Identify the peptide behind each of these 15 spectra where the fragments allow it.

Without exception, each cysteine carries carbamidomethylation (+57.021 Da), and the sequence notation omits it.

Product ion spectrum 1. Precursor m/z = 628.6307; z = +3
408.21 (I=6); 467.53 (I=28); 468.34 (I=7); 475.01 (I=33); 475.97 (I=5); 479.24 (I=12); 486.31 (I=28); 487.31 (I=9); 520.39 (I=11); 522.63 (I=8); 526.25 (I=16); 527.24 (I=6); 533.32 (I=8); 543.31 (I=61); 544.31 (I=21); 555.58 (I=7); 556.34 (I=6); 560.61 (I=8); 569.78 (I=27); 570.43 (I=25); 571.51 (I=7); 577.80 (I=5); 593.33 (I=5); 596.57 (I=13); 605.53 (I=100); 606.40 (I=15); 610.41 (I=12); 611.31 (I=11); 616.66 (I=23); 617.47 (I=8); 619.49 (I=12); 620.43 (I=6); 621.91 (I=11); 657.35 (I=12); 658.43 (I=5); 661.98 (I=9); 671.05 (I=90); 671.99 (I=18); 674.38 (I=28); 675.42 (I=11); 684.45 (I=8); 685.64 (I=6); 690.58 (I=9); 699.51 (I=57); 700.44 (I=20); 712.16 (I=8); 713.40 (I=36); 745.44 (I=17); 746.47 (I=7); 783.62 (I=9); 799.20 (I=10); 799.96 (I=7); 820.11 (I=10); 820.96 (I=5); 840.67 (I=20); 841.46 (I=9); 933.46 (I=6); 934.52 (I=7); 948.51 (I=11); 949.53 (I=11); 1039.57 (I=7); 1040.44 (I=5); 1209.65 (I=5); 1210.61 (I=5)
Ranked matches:
* HPNGFEIEDVAMGPANGK isolated at M+1 (prob. 0.90)
Mods: none | Species: Chlamydomonas reinhardtii | Order taken from the database: H1-D9, P14-A15, G17-K18
Fragment ions: y_5 (486.31), y_5+i (487.31), b_9^2 (520.39), y_6-NH3 (526.25), y_6-NH3+i (527.24), y_6 (543.31), y_6+i (544.31), b_10^2 (569.78), b_11^2 (605.53), b_12-H2O^2 (661.98), b_12^2 (671.05), y_7 (674.38), y_7+i (675.42), b_13-H2O^2 (690.58), b_13^2 (699.51), y_8 (745.44), y_8+i (746.47), b_15^2 (783.62), b_16^2 (840.67), b_9 (1039.57), b_9+i (1040.44), b_11 (1209.65), b_11+i (1210.61)

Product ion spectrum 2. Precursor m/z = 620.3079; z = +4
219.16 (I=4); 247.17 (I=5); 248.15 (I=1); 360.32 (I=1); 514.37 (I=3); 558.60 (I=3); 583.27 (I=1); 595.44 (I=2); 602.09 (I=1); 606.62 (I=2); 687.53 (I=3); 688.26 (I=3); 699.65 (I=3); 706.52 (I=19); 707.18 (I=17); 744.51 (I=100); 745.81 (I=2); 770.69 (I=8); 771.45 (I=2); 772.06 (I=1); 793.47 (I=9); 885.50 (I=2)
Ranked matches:
* VFLGGADGHVYELVYHAADTWR isolated at M+2 (prob. 0.85)
* another sequence or form (prob. 0.15)
Mods: none | Species: Chlamydomonas reinhardtii | Order taken from the database: G5-Y11, E12-R22
Fragment ions: a_2 (219.16), b_2 (247.17), b_11^2 (558.60), y_18^3 (687.53), y_19^3 (706.52), y_20^3 (744.51), y_21^3 (793.47)

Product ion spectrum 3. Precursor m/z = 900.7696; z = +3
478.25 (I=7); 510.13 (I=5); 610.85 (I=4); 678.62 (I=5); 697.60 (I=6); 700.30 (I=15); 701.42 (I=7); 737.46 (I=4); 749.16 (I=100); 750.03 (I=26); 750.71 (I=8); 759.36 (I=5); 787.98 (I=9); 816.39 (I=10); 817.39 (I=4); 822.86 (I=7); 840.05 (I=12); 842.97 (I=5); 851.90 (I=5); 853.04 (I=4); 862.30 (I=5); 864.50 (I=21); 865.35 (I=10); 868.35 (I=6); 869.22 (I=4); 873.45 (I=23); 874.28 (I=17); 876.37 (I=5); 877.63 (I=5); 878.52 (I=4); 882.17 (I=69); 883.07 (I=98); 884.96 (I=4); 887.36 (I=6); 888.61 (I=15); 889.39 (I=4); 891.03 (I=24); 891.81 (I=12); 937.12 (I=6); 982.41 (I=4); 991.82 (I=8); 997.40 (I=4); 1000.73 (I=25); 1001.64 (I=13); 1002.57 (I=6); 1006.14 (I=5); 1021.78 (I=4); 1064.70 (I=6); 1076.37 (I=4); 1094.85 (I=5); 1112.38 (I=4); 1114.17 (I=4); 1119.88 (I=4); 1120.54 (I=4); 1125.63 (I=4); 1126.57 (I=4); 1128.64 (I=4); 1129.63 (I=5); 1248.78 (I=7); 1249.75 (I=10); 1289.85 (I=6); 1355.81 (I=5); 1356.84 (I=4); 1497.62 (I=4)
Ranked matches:
* ALCVQQPSLGATAGDGGNGEGPLAAMTR isolated at M+1 (prob. 0.90)
Mods: only the fixed ones | Species: Chlamydomonas reinhardtii | Order taken from the database: A1-V4, P7-L9, G10-A11, A13-E20, P22-A24, A25-R28
Fragment ions: y_4 (478.25), b_6 (700.30), b_6+i (701.42), y_16^2 (737.46), y_7 (759.36), y_17^2 (787.98), y_8 (816.39), y_8+i (817.39), y_19^2 (851.90), y_22-H2O^2 or y_22-NH3^2 (991.82), b_9 (997.40), y_22^2 (1000.73), y_23^2 (1064.70), b_11 (1125.63), y_24^2 (1128.64)

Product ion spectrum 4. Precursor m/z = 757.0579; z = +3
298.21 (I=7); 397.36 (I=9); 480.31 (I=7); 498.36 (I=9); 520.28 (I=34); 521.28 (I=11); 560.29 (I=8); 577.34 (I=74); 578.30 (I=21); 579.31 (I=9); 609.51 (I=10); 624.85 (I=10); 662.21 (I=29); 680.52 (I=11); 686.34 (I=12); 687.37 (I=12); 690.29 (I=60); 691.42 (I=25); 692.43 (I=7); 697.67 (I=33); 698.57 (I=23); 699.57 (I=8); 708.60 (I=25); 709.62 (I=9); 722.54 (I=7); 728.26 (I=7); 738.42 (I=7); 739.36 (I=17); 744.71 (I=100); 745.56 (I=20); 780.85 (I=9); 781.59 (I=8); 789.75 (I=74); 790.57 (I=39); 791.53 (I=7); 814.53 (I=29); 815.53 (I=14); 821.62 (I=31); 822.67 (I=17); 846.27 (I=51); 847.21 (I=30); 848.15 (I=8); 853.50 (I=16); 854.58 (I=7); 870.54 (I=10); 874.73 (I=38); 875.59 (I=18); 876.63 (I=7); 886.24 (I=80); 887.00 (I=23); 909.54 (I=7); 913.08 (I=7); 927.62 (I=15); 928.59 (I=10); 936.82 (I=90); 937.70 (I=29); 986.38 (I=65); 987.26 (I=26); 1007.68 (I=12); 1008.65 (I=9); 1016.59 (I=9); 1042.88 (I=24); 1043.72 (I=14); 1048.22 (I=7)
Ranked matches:
* SPIVTPETAKDLYYDMVLGR isolated at M+1 (prob. 0.99)
Mods: none | Species: Chlamydomonas reinhardtii | Order taken from the database: S1-P2, P6-T8, A9-L12, D15-M16, V17-R20
Fragment ions: b_3 (298.21), b_4 (397.36), b_5-H2O (480.31), b_5 (498.36), b_6-H2O (577.34), b_6-H2O+i (578.30), y_16^3 (624.85), y_6 (690.29), y_6+i (691.42), b_13^2 (708.60), y_12^2 (722.54), b_14^2 (789.75), y_7 (853.50), y_7+i (854.58), y_15^2 (886.24), b_16^2 (913.08), y_16^2 (936.82), y_17^2 (986.38), y_8 (1016.59), y_18^2 (1042.88)

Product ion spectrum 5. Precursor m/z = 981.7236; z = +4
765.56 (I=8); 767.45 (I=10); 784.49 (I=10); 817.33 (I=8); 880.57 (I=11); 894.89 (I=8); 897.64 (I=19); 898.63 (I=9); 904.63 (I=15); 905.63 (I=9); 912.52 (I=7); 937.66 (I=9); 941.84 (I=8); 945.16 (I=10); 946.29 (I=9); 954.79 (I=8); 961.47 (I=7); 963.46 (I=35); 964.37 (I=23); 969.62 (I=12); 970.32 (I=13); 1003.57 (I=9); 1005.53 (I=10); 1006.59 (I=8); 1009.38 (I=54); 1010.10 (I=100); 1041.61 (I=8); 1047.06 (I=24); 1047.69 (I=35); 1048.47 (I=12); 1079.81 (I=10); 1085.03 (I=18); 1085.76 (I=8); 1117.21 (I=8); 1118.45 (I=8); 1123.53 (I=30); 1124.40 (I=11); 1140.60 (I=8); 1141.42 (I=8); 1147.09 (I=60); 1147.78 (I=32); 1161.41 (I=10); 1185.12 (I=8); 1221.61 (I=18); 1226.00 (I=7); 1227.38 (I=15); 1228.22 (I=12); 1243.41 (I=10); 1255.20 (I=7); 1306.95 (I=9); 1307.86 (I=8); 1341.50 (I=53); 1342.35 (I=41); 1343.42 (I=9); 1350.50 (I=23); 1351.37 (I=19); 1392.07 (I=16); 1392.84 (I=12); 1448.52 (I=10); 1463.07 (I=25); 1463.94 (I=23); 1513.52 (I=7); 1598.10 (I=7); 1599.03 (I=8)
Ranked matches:
* AANDIADLLTPQSGAYYDVWLDGEKFMSAYKEDPK isolated at M+2 (prob. 0.30)
* another sequence or form (prob. 0.70)
Fragment ions: y_13^2 (765.56), b_8-NH3 (767.45), b_8 (784.49), b_9 (897.64), b_9+i (898.63), y_26^3 (1009.38), y_27^3 (1047.06), y_18^2 (1079.81), y_19^2 (1161.41), y_22^2 (1306.95), y_25^2 (1463.07), y_26^2 (1513.52)

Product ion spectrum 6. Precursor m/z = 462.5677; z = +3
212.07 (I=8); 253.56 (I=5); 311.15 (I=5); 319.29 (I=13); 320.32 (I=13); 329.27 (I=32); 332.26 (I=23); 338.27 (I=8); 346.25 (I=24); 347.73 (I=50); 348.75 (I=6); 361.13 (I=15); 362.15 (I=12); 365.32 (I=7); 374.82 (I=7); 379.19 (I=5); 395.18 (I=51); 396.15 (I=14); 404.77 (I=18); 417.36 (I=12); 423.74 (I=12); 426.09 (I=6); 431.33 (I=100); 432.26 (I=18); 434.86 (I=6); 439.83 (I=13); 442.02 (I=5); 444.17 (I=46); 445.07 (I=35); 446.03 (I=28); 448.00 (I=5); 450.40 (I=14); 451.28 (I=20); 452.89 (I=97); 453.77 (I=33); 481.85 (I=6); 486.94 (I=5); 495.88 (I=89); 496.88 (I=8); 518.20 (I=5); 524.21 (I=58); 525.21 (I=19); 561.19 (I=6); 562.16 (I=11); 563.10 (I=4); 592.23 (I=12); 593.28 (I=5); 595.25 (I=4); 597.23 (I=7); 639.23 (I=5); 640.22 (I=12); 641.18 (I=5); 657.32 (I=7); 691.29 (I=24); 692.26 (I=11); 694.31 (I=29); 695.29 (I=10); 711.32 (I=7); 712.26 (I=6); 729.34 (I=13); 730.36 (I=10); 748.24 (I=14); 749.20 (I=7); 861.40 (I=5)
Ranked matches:
* EHVEPVGLEGYR isolated at M+1 (prob. 0.99)
Mods: none | Species: Chlamydomonas reinhardtii | Order taken from the database: E1-P5, G10-R12
Fragment ions: y_5^2 (319.29), y_2 or a_3 (338.27), b_6^2 (346.25), y_6^2 (347.73), b_7^2 (374.82), y_3 (395.18), y_3+i (396.15), b_8^2 (431.33), b_9^2 (495.88), y_4 (524.21), y_4+i (525.21), b_5 (592.23), b_5+i (593.28), b_6 (691.29), b_6+i (692.26), y_6 (694.31), y_6+i (695.29), b_7 (748.24), b_7+i (749.20), b_8 (861.40)

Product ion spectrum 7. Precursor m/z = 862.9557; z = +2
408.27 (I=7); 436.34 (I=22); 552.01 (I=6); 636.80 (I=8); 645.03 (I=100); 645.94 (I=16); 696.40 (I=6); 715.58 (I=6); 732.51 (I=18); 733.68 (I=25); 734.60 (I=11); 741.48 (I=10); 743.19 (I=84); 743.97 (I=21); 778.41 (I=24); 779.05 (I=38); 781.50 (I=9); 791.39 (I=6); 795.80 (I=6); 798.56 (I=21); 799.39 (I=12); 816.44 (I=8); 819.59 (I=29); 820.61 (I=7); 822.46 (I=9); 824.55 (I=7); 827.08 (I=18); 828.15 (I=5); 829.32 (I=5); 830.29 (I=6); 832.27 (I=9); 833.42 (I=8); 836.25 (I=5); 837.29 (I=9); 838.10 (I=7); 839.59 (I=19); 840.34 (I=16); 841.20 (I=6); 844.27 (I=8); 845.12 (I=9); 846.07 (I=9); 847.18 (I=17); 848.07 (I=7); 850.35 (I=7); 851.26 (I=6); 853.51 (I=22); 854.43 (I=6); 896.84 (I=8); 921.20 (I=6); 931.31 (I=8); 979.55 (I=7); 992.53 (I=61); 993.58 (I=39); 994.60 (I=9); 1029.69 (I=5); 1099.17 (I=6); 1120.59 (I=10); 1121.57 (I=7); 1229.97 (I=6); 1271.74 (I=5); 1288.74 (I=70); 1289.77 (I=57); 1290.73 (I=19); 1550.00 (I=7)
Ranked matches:
* APAPVPAQPAQQQQHR isolated at M+1 (prob. 0.99)
Mods: none | Species: Chlamydomonas reinhardtii | Order taken from the database: P4-V5, P6-A7, P9-A10, Q12-H15
Fragment ions: a_5 (408.27), b_5 (436.34), y_11^2 (645.03), y_5 (696.40), b_8-NH3 (715.58), b_8 (732.51), y_13^2 (743.19), y_14^2 (778.41), y_6 (824.55), y_15^2 (827.08), precursor-H2O^2 (853.51), y_8 (992.53), y_8+i (993.58), y_9 (1120.59), y_9+i (1121.57), y_11-NH3 (1271.74), y_11 (1288.74), y_11+i (1289.77), b_15 (1550.00)

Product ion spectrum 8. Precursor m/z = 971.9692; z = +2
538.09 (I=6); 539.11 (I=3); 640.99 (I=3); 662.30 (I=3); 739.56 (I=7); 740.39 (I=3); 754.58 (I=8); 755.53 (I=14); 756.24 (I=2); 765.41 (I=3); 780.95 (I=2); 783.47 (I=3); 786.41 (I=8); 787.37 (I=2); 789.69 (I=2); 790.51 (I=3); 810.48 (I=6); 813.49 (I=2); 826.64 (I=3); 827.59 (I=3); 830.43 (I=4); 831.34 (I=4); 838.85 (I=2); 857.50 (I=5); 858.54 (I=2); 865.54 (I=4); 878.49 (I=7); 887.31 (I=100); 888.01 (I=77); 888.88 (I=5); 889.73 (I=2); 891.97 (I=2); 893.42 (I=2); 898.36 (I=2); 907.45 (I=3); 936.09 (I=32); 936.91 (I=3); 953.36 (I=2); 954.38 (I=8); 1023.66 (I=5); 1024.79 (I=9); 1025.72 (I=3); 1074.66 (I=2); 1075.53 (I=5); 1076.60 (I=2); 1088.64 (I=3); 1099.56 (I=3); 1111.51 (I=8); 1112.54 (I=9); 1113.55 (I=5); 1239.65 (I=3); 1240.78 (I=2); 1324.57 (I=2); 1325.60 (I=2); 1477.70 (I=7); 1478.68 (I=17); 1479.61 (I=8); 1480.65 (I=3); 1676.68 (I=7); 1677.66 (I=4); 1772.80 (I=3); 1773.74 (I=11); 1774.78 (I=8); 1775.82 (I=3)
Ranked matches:
* APPPTPGPDAFGAGGYQQGR isolated at M+2 (prob. 0.75)
* another sequence or form (prob. 0.25)
Fragment ions: y_13^2 (662.30), y_15^2 (739.56), y_7 (765.41), b_9 (830.43), y_18^2 (887.31), y_9 (893.42), y_11 (1111.51), y_15 (1477.70), y_18 (1772.80)

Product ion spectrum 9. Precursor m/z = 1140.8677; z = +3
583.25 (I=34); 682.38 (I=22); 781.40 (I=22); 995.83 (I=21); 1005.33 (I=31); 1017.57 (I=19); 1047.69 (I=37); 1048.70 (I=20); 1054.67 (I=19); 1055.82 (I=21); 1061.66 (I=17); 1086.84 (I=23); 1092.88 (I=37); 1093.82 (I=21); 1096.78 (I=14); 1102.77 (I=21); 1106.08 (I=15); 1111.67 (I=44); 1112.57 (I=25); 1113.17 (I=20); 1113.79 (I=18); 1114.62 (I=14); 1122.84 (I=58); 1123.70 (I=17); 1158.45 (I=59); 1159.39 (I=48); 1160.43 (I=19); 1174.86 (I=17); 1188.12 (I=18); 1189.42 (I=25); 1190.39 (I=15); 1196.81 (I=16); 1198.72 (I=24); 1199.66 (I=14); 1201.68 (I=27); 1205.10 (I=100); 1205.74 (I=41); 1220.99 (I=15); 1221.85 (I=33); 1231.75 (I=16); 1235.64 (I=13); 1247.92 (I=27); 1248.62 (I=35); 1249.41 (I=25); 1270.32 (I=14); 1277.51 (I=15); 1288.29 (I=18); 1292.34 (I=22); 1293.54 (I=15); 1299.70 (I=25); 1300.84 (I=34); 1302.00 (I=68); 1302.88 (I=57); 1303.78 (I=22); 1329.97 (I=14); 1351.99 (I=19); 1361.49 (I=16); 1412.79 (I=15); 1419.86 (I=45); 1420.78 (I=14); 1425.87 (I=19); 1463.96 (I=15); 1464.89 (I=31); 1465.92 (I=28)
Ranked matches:
* DLGDYGGQQLSTTDIADGSILTSGGDSLVCFEK isolated at M+1 (prob. 0.90)
Mods: only the fixed ones | Order taken from the database: D1-L10, S11-T12, T13-I20, G25-L28, C30-K33
Fragment ions: y_4 (583.25), y_5 (682.38), b_20-H2O^2 (995.83), b_10 (1047.69), b_10+i (1048.70), y_9 (1054.67), y_21^2 (1092.88), b_22-H2O^2 (1102.77), y_10 (1111.67), y_10+i (1112.57), b_24-H2O^2 (1174.86), y_11 (1198.72), y_11+i (1199.66), b_12 (1235.64), y_12 (1299.70), y_13 (1412.79)

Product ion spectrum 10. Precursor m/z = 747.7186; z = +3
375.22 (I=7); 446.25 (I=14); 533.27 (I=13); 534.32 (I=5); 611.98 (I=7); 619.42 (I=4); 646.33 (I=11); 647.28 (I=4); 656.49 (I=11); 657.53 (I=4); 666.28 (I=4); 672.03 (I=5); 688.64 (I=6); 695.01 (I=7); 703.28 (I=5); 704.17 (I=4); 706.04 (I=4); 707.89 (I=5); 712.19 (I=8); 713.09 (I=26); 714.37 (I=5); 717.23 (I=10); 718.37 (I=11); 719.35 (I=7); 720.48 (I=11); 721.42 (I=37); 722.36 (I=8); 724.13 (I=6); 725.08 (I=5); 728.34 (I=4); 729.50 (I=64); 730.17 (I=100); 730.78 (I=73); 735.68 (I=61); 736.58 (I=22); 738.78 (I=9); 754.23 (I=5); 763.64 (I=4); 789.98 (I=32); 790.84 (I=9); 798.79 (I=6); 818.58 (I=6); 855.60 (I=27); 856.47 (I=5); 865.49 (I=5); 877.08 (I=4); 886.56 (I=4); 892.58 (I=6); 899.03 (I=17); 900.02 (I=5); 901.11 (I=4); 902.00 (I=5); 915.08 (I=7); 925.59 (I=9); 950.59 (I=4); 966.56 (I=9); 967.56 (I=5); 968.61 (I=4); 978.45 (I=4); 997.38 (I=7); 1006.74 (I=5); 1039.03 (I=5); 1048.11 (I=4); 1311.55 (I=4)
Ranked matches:
* IVDDKGDDLGFVTFVEELTK isolated at M+1 (prob. 0.55)
* another sequence or form (prob. 0.45)
Fragment ions: y_9^2 (533.27), y_5 (619.42), y_6 (718.37), y_6+i (719.35), y_7 (865.49), y_8 (966.56), y_8+i (967.56)

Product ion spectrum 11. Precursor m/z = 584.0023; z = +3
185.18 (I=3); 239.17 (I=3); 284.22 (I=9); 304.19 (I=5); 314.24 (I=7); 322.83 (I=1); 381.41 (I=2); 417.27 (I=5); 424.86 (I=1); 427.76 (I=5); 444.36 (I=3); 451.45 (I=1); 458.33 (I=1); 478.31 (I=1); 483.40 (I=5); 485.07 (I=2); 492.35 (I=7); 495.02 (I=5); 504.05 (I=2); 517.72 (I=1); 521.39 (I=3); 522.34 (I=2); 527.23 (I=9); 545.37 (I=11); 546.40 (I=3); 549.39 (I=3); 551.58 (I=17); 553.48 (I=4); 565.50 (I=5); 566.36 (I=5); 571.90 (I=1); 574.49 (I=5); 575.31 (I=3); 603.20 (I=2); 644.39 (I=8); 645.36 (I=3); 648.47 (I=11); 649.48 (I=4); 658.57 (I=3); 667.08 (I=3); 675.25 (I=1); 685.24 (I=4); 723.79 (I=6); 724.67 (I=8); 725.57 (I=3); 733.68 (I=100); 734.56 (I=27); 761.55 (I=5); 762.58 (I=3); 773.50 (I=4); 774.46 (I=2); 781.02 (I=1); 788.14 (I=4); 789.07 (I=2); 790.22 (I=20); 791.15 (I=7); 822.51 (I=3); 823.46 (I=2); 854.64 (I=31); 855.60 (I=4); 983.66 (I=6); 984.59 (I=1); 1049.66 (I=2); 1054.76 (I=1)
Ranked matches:
* GLLPPAVLSQEVQLER isolated at M+1 (prob. 0.99)
Mods: none | Species: Chlamydomonas reinhardtii | Order taken from the database: G1-L2, S9-Q10
Fragment ions: b_3 (284.22), y_2 (304.19), y_3 (417.27), b_5 (478.31), y_8^2 (495.02), a_6 (521.39), y_4-H2O (527.23), y_4 (545.37), y_4+i (546.40), b_6 (549.39), y_9^2 (551.58), b_11^2 (553.48), y_5 (644.39), y_5+i (645.36), b_7 (648.47), b_7+i (649.48), b_13^2 (667.08), y_13^2 (733.68), b_8 (761.55), b_8+i (762.58), y_6 (773.50), y_6+i (774.46), b_15^2 (788.14), y_14^2 (790.22)

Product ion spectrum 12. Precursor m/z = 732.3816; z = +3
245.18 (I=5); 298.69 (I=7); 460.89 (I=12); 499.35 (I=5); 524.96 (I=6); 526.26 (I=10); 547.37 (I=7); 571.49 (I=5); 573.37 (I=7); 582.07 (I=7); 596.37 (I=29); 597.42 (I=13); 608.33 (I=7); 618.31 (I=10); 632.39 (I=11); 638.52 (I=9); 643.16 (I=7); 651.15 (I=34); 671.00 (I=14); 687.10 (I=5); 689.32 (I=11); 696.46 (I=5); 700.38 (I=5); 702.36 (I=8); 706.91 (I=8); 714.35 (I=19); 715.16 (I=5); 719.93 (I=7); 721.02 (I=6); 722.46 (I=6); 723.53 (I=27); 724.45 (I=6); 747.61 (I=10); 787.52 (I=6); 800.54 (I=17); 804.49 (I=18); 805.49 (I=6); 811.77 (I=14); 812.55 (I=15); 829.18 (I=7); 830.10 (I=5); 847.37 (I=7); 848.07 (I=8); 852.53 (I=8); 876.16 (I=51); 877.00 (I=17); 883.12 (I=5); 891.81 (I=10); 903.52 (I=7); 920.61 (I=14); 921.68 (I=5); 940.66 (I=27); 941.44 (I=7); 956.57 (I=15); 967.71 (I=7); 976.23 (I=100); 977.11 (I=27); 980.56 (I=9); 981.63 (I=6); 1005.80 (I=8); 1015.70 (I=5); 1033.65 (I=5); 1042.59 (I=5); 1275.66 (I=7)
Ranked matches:
* LMAEGAEW[+31.9898]LNKPVQPPGLGR (prob. 0.90)
Mods: dioxidation on W8 | Precursor mass error: +1.1 ppm | Species: Chlamydomonas reinhardtii | Order taken from the database: L1-M2, G5-A6, W8-L9, V13-Q14, P16-R20
Fragment ions: b_2 (245.18), y_6^2 (298.69), y_9^2 or b_8^2 (460.89), y_5 (499.35), y_10^2 (524.96), b_6 (573.37), y_11^2 (582.07), y_6 (596.37), y_6+i (597.42), b_11^2 or y_12^2 (638.52), y_18^3 (651.15), b_12^2 (687.10), b_7 (702.36), y_13^2 (747.61), b_14^2 (800.54), y_14^2 (811.77), y_16^2 (876.16), y_9 (920.61), y_9+i (921.68), y_17^2 (940.66), y_18^2 (976.23), b_9 (1033.65), b_11 (1275.66)

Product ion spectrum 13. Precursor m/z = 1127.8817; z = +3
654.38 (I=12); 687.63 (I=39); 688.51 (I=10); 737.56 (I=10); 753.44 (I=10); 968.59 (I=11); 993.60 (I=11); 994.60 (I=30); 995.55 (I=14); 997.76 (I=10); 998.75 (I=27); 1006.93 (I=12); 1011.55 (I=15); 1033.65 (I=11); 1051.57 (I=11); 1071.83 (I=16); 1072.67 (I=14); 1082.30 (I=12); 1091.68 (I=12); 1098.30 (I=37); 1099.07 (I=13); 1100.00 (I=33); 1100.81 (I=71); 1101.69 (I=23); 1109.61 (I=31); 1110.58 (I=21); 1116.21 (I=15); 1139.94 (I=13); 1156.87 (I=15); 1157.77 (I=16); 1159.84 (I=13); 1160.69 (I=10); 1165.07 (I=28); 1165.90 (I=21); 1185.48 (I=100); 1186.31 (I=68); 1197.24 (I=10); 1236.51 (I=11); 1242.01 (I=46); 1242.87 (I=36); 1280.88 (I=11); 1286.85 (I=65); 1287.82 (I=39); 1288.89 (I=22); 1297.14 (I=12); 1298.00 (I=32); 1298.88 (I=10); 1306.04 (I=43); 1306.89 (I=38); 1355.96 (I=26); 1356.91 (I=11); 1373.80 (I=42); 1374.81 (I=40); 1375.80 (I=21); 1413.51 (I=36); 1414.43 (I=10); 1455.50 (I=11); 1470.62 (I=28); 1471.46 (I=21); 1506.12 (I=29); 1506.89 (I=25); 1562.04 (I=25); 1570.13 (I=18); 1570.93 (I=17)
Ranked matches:
* QLQADDVQLGLGFTEYEVPSMHTAEAN[+0.9840]FLR isolated at M+1 (prob. 0.85)
* another sequence or form (prob. 0.15)
Mods: deamidation on N27 | Species: Chlamydomonas reinhardtii | Order taken from the database: Q1-L2, G10-L11, G12-E17, V18-T23, A24-R30
Fragment ions: y_13^2 (737.56), b_7-NH3 (753.44), b_9-H2O (993.60), b_9 (1011.55), b_10-NH3 (1051.57), y_19^2 (1100.81), y_21^2 (1185.48), y_22^2 (1242.01), b_23^2 (1280.88), y_23^2 (1306.04), y_24^2 (1355.96), y_25^2 (1413.51), y_26^2 (1470.62), y_27^2 (1506.12), y_28^2 (1570.13)

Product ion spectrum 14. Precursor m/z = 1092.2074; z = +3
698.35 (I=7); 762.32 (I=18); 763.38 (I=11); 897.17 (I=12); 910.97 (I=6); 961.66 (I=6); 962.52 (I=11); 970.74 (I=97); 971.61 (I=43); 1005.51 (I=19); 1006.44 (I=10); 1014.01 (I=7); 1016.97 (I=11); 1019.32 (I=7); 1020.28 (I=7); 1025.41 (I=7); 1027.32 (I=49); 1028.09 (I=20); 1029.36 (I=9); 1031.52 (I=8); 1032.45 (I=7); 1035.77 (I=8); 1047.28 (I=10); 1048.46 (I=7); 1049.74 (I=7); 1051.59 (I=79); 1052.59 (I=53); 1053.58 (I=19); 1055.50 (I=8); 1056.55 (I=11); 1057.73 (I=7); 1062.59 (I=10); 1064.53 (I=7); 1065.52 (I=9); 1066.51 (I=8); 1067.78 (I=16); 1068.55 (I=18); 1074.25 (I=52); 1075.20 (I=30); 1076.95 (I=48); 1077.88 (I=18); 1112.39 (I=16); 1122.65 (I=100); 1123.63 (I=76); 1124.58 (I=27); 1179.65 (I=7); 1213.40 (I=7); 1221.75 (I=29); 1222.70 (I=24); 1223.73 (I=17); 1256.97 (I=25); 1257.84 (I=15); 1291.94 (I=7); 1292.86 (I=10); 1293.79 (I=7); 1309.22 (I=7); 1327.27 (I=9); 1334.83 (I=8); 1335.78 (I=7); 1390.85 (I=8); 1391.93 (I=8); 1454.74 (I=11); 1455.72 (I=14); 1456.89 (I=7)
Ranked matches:
* EPEEYNPGPVDLNPLQFLVAPTDLAEFMK isolated at M+1 (prob. 0.80)
* EPEEYN[+0.9840]PGPVDLNPLQFLVAPTDLAEFMK (prob. 0.05)
* another sequence or form (prob. 0.15)
Species: Chlamydomonas reinhardtii
Fragment ions under the best match: b_6 (762.32), b_6+i (763.38), b_16^2 (897.17), b_17-H2O^2 (961.66), b_17^2 (970.74), b_18^2 (1027.32), y_9 (1051.59), y_9+i (1052.59), b_19-H2O^2 (1067.78), b_19^2 (1076.95), b_20^2 (1112.39), y_10 (1122.65), y_10+i (1123.63), y_21^2 (1179.65), y_11 (1221.75), y_11+i (1222.70), y_23^2 (1256.97), y_12 (1334.83), y_12+i (1335.78), b_13 (1454.74)

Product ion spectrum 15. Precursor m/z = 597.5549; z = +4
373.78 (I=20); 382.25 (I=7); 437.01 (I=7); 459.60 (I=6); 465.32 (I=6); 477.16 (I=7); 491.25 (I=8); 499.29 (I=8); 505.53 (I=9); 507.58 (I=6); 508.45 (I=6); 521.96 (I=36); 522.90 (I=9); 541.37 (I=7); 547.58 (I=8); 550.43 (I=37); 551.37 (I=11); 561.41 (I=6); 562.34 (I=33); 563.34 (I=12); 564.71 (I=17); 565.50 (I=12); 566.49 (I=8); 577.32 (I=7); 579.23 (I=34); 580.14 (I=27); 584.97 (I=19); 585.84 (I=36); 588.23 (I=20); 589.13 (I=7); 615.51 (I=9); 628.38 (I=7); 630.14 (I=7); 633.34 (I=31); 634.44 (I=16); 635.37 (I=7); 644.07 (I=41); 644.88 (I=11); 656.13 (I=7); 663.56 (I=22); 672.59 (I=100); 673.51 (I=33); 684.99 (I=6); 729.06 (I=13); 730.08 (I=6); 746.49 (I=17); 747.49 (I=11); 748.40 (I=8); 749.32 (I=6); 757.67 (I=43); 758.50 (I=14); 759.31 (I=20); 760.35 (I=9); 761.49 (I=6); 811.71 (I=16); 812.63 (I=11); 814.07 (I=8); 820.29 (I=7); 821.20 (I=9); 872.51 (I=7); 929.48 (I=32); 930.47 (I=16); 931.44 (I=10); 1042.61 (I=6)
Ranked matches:
* AGGPVDMMLGIGGTPEGVIAACALK isolated at M+2 (prob. 0.99)
Mods: only the fixed ones | Order taken from the database: A1-V5, D6-M7, T14-V18, C22-K25
Fragment ions: y_7^2 (373.78), b_5 (382.25), y_4 (491.25), b_11^2 (521.96), b_12-H2O^2 (541.37), b_12^2 (550.43), y_5 (562.34), y_5+i (563.34), b_13^2 (579.23), y_12^2 (615.51), b_7 (628.38), y_6 (633.34), y_6+i (634.44), y_13^2 (644.07), y_14-H2O^2 (663.56), y_14^2 (672.59), y_15^2 (729.06), y_7 (746.49), y_7+i (747.49), y_16^2 (757.67), b_8 (759.31), b_8+i (760.35), y_17^2 (814.07), b_9 (872.51), b_10 (929.48), b_10+i (930.47), b_11 (1042.61)

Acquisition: The material is from Chlamydomonas reinhardtii. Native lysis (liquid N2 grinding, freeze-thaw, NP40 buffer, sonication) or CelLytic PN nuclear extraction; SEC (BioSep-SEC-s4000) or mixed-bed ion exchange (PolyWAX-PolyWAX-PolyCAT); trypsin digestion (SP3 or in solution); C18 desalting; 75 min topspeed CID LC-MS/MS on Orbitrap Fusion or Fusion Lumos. Enzyme used for proteolysis: trypsin. Fragment tolerance: 0.5 m/z.